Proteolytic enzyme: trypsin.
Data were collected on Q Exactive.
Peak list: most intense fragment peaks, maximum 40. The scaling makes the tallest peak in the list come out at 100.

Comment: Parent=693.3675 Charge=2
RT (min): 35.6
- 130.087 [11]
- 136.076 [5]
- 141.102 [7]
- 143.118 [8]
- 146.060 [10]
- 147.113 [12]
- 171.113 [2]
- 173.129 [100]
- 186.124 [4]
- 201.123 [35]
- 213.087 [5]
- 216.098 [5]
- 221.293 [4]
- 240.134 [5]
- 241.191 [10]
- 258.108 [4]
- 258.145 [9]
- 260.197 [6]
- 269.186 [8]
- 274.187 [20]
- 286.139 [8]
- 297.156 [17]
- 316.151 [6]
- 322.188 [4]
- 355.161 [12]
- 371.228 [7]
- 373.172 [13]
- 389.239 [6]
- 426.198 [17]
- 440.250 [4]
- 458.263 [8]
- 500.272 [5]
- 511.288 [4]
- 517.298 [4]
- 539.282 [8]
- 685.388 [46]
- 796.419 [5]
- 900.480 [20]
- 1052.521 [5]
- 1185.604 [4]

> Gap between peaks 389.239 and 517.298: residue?
The observed gap, 128.059, agrees with the residue mass of glutamine (Q), 128.059.

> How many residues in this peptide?
The peptide is 13 residues long.

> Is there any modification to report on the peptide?
No.

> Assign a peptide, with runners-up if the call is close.
SLDGISQPAQELK
Probability correct: 99%

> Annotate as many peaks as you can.
y1-NH3: 130.09
int. GI-CO: 143.12
y1: 147.11
int. GI: 171.11
a2: 173.13
b2: 201.12
int. SQ: 216.10
int. GIS-H2O: 240.13
int. QE: 258.11
int. GIS: 258.15
y2: 260.20
int. LDG: 286.14
int. QPA: 297.16
b3: 316.15
b4-H2O: 355.16
y3-H2O: 371.23
b4: 373.17
y3: 389.24
int. PAQE: 426.20
y4-NH3: 500.27
y4: 517.30
int. PAQEL: 539.28
y6: 685.39
y7-NH3: 796.42
y8: 900.48
y11: 1185.60

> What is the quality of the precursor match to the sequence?
By calculation the m/z is 693.3672, which means an error of +0.5 ppm.

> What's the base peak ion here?
Ion: a2. m/z: 173.129. Corresponds to the first 2 residues (SL), charge 1+, minus CO.

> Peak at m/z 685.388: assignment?
The peak at m/z 685.388 belongs to y6, i.e. the last 6 residues (PAQELK), charge 1+.

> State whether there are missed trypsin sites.
No.